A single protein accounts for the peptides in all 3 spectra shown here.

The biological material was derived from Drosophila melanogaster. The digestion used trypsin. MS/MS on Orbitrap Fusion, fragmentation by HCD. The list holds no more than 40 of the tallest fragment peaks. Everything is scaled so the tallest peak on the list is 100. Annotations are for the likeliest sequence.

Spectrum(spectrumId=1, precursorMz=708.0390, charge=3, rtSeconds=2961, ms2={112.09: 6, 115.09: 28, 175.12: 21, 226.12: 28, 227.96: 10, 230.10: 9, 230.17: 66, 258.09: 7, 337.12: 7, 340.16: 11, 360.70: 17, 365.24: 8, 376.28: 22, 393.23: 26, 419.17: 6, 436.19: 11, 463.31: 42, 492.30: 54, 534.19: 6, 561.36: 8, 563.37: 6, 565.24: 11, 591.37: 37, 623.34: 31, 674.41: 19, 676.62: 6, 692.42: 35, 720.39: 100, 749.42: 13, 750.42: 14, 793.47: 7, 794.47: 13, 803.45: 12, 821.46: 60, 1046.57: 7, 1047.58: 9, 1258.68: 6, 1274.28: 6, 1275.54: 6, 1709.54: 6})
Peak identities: 376.28 is y1 | 463.31 is y2 | 623.34 is y3 | 720.39 is y4 | 360.70 is y4²⁺ | 393.23 is b1 | 492.30 is b2 | 591.37 is b3 | 692.42 is b4 | 821.46 is b5 | 1046.57 is b7 | 674.41 is b4-H2O | 803.45 is b5-H2O | 365.24 is a1 | 563.37 is a3 | 793.47 is a5 | 226.12 is int(PQ) | 230.10 is int(PC(cam)-CO) | 258.09 is int(PC(cam)) | 340.16 is int(PQN) | 230.17 is tag ion | 1047.58 is b7 isotope
Possible identities:
  (tmt)-YVVTEPQNGGQPC(cam)SK(tmt) - 99%

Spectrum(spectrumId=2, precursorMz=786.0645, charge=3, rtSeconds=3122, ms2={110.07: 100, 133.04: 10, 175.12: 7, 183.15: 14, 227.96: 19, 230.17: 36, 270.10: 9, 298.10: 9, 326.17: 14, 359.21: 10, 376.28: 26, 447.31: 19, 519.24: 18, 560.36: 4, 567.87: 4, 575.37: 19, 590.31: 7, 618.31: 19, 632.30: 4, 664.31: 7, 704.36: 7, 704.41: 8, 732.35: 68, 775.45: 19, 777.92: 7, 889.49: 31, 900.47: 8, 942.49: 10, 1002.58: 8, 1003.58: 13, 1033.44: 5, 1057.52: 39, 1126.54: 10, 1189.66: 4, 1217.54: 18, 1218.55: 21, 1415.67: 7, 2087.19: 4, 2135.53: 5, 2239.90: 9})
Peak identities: 376.28 is y1 | 447.31 is y2 | 575.37 is y3 | 704.41 is y4 | 775.45 is y5 | 889.49 is y6 | 1002.58 is y7 | 359.21 is b1 | 519.24 is b2 | 618.31 is b3 | 732.35 is b4 | 942.49 is b6 | 1057.52 is b7 | 1217.54 is b8 | 590.31 is a3 | 704.36 is a4 | 270.10 is int(C(cam)H-CO) | 298.10 is int(C(cam)H) | 326.17 is int(PID) | 110.07 is immonium H | 133.04 is immonium C(cam) | 230.17 is tag ion | 1218.55 is b8 isotope
Possible identities:
  (tmt)-EC(cam)VNPIDC(cam)HINAEQAK(tmt) - 99%

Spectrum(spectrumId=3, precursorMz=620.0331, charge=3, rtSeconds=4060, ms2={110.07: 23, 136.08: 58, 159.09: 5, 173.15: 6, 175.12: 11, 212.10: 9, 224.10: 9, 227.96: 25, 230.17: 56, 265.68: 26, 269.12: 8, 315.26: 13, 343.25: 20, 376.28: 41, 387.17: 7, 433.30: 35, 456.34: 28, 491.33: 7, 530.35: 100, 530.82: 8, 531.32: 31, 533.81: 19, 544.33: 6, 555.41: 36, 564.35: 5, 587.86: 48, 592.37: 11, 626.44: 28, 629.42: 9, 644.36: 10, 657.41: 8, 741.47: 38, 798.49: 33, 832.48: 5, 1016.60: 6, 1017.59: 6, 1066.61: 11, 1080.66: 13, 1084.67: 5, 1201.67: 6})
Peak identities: 376.28 is y1 | 433.30 is y2 | 530.35 is y3 | 265.68 is y3²⁺ | 629.42 is y4 | 343.25 is b1 | 456.34 is b2 | 555.41 is b3 | 626.44 is b4 | 741.47 is b5 | 798.49 is b6 | 1066.61 is b9 | 832.48 is y6-NH3 | 315.26 is a1 | 212.10 is int(PN) | 269.12 is int(GPN) | 136.08 is immonium Y | 230.17 is tag ion
Possible identities:
  (tmt)-LIVADGPNGYVPGK(tmt) - 99%

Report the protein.
Spondin-1 (fat-spondin, Q7KN04).

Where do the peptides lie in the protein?
LIVADGPNGYVPGK (46-59), ECVNPIDCHINAEQAK (626-641), YVVTEPQNGGQPCSK (736-750).

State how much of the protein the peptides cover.
Sequence coverage: 45/763 residues, 6%.